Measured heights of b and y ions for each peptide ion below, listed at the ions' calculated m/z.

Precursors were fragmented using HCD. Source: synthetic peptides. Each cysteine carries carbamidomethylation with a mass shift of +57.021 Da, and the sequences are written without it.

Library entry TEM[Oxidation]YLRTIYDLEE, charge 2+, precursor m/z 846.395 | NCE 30
148.060 30 = y1
231.098 28 = b2
277.103 27 = y2
378.133 21 = b3
390.187 11 = y3
405.694 2 = b6++
456.218 11 = b7++
512.760 14 = b8++
541.196 7 = b4
651.805 62 = b10++
654.280 5 = b5
668.277 2 = y5
810.381 17 = b6
911.429 20 = b7
1024.513 46 = b8
1038.510 15 = y8
1151.594 9 = y9
1187.577 33 = b9
1302.604 100 = b10
1314.658 15 = y10
1415.688 33 = b11
1461.693 5 = y11
1544.730 6 = b12

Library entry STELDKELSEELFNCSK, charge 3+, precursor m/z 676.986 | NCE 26
147.113 6 = y1
189.087 24 = b2
234.145 6 = y2
318.130 11 = b3
328.147 7 = y5++
384.689 10 = y6++
394.175 14 = y3
402.193 2 = b7++
431.214 4 = b4
458.735 2 = b8++
502.251 3 = b9++
508.218 40 = y4
513.732 1 = y8++
546.241 4 = b5
566.772 7 = b10++
613.790 1 = y10++
631.293 13 = b11++
655.287 100 = y5
674.336 4 = b6
687.835 2 = b12++
742.359 6 = y12++
761.370 2 = b13++
768.371 47 = y6
799.872 21 = y13++
803.378 14 = b7
856.414 27 = y14++
897.413 27 = y7
898.406 9 = b15++
916.462 17 = b8
920.935 51 = y15++
1003.494 8 = b9
1026.456 12 = y8
1113.488 13 = y9
1132.537 10 = b10
1226.572 5 = y10
1261.579 19 = b11
1355.615 3 = y11
1374.663 3 = b12

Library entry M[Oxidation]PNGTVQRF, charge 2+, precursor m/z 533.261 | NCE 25
166.086 15 = y1
245.095 59 = b2
322.187 33 = y2
359.138 15 = b3
411.217 11 = y7++
416.160 4 = b4
450.246 70 = y3
450.721 33 = b8++
459.743 63 = y8++
517.208 11 = b5
549.314 33 = y4
650.362 19 = y5
707.383 85 = y6
744.334 7 = b7
821.426 100 = y7
918.479 33 = y8

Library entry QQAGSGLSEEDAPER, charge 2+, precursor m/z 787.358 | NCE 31
175.119 15 = y1
257.124 24 = b2
328.162 9 = b3
401.214 41 = y3
472.251 85 = y4
587.278 20 = y5
716.321 26 = y6
845.364 31 = y7
932.396 100 = y8
1045.480 24 = y9
1102.501 55 = y10
1189.533 21 = y11
1246.555 49 = y12
1317.592 72 = y13

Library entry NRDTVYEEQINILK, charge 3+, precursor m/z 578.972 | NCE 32
136.079 92 = b2++
147.113 16 = y1
260.197 22 = y2
271.151 5 = b2
373.281 7 = y3
386.178 4 = b3
487.226 35 = b4
487.324 30 = y4
504.225 1 = b8++
586.294 100 = b5
600.408 28 = y5
728.466 20 = y6
738.360 1 = b12++
749.358 48 = b6
857.509 27 = y7
878.400 31 = b7
986.552 19 = y8
1007.443 10 = b8
1135.501 11 = b9
1149.615 7 = y9

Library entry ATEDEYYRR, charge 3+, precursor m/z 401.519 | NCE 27
173.092 10 = b2
175.119 7 = y1
329.177 9 = y4++
393.698 34 = y5++
451.212 38 = y6++
515.733 100 = y7++
566.257 67 = y8++

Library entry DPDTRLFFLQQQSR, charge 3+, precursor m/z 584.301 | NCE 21
175.119 4 = y1
213.087 10 = b2
259.638 7 = y4++
262.151 14 = y2
323.667 18 = y5++
328.114 7 = b3
349.677 4 = b6++
380.209 26 = y6++
390.210 29 = y3
423.211 24 = b7++
429.162 2 = b4
453.743 16 = y7++
496.745 60 = b8++
518.268 84 = y4
527.277 5 = y8++
553.287 73 = b9++
583.819 36 = y9++
617.317 37 = b10++
646.327 100 = y5
661.870 7 = y10++
681.346 15 = b11++
698.347 13 = b6
712.394 19 = y11++
745.375 8 = b12++
759.411 34 = y6
769.907 50 = y12++
788.891 2 = b13++
818.434 2 = y13++
845.415 24 = b7
906.479 19 = y7
992.484 45 = b8
1053.548 2 = y8
1105.568 20 = b9
1233.626 4 = b10

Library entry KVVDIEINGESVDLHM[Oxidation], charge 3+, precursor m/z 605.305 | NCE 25
166.053 68 = y1
228.171 5 = b2
303.112 20 = y2
315.649 7 = y5++
327.239 14 = b3
342.700 7 = b6++
359.165 11 = y6++
399.242 5 = b7++
416.196 20 = y3
442.266 11 = b4
452.197 7 = y8++
456.263 9 = b8++
484.774 16 = b9++
509.219 9 = y9++
531.223 68 = y4
549.295 7 = b10++
555.350 34 = b5
565.761 5 = y10++
592.812 5 = b11++
630.292 39 = y5
684.393 80 = b6
717.324 100 = y6
756.401 5 = b14++
797.477 41 = b7
824.931 5 = b15++
846.366 14 = y7
903.388 32 = y8
911.520 11 = b8
968.541 14 = b9
1017.431 16 = y9
1097.584 7 = b10
1184.616 2 = b11

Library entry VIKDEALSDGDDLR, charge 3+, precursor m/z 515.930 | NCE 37
175.119 16 = y1
213.160 7 = b2
288.203 100 = y2
328.684 2 = b6++
403.230 24 = y3
456.282 4 = b4
486.256 2 = b9++
518.257 8 = y4
575.278 65 = y5
656.361 25 = b6
667.315 2 = y12++
690.305 37 = y6
769.445 3 = b7
777.337 57 = y7
890.421 4 = y8
961.458 2 = y9
1090.501 1 = y10
1205.528 3 = y11

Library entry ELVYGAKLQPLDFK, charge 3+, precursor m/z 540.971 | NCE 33
147.113 21 = y1
243.134 53 = b2
294.181 89 = y2
310.176 5 = y5++
342.202 6 = b3
409.208 16 = y3
494.795 15 = y8++
522.292 5 = y4
530.313 8 = y9++
550.311 5 = b10++
558.824 61 = y10++
619.345 71 = y5
640.356 100 = y11++
689.890 30 = y12++
746.432 2 = y13++
747.404 10 = y6
761.419 2 = b7
860.488 24 = y7
988.583 7 = y8
1059.620 2 = y9
1116.641 6 = y10

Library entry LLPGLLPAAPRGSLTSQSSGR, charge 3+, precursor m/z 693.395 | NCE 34
175.119 1 = y1
227.175 2 = b2
381.250 5 = b4
616.821 2 = y12++
652.339 2 = y13++
687.858 4 = y14++
736.384 100 = y15++
792.926 18 = y16++
849.468 6 = y17++
877.979 17 = y18++
926.505 31 = y19++